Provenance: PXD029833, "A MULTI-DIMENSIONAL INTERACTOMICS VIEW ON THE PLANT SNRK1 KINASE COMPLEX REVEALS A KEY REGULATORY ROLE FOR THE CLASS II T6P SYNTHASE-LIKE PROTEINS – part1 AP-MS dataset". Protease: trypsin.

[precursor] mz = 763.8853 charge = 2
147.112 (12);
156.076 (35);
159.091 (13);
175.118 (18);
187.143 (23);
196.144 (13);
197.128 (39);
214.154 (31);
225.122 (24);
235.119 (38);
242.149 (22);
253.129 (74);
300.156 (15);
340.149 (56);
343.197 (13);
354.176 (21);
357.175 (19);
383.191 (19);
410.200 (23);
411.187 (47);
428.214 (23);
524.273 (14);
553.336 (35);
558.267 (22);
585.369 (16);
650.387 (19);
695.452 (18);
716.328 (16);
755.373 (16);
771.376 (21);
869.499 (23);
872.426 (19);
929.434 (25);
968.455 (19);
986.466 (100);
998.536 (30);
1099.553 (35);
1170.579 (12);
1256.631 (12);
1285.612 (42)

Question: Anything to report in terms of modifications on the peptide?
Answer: No.

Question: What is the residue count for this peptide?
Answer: Peptide length = 16 residues.

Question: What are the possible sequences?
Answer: QLDALGGTGGVGFTPH [firm, 99%]

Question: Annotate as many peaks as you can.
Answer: 156.08 (y1 +H) | 253.13 (y2 +P) | 354.18 (y3 +T) | 558.27 (y5 +GF) | 771.38 (y8 +GGV) | 872.43 (y9 +T) | 986.47 (y11 +GG) | 1099.55 (y12 +L) | 1170.58 (y13 +A) | 1285.61 (y14 +D) | 242.15 (b2 +QL) | 357.18 (b3 +D) | 428.21 (b4 +A) | 235.12 (y2-18) | 968.46 (y11-18) | 225.12 (b2-17) | 340.15 (b3-17) | 410.20 (b4-18) | 411.19 (b4-17) | 524.27 (b5-17) | 1256.63 (b14-18) | 214.15 (a2) | 755.37 (parent-17^2) | 300.16 (internal LDA)

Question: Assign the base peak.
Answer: What appears at m/z 986.466 is y11, namely the last 11 residues (GGTGGVGFTPH), charge 1+.

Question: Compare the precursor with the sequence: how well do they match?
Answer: Referenced to the computed m/z of 763.8835, the error is +2.3 ppm.

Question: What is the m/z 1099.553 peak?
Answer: The annotation at m/z 1099.553 is y12, which stands for the last 12 residues (LGGTGGVGFTPH), charge 1+.